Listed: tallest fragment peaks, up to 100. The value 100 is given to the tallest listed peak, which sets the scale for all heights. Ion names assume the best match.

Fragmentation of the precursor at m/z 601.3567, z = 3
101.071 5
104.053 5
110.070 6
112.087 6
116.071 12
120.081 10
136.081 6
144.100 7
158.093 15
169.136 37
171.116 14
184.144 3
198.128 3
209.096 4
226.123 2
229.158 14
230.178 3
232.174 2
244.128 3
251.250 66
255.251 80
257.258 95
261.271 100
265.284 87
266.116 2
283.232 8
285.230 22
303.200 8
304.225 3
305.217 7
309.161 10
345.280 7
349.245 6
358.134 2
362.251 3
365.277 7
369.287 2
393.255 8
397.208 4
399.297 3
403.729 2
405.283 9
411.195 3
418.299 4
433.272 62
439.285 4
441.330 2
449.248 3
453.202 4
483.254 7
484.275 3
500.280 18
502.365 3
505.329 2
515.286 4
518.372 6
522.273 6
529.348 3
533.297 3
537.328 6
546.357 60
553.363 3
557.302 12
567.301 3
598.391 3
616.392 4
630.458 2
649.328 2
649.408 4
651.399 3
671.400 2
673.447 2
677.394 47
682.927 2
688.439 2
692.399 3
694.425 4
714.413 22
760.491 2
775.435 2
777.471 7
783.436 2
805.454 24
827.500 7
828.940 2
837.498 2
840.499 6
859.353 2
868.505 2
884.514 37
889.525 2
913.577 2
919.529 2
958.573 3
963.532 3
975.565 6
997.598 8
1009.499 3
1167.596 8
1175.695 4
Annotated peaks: y4 (500.280), y6 (714.413), y7 (827.500), y8 (884.514), y9 (997.598), b1 (433.272), b2 (546.357), b3 (677.394), b4 (805.454), b6 (975.565), y1-NH3 (158.093), y4-NH3 (483.254), a1 (405.283), a3 (649.408), imm(Q) (101.071), imm(M) (104.053), imm(R-NH3) (112.087)
Top hit: (+304.21)-QLMQLGLLTPVER (0.99)
Elemental formula: C74[13C]7H141N19[15N]2O22S; Calculated monoisotopic mass: 1801.0456 Da; Error: +1.5 ppm; Share of listed intensity explained: 29%; Cleavages seen: 8 of 12; Order not shown by the fragments: L8-T9, P10-R13

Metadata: Sample: Cricetulus griseus. Sample conditions: run type: fraction series; strain: CHO-K1 GS; material: cells; extract: tryptic peptides, high pH reversed-phase fraction; fraction: fraction 4. Peptides were produced with trypsin as the protease. Instrument: timsTOF Pro.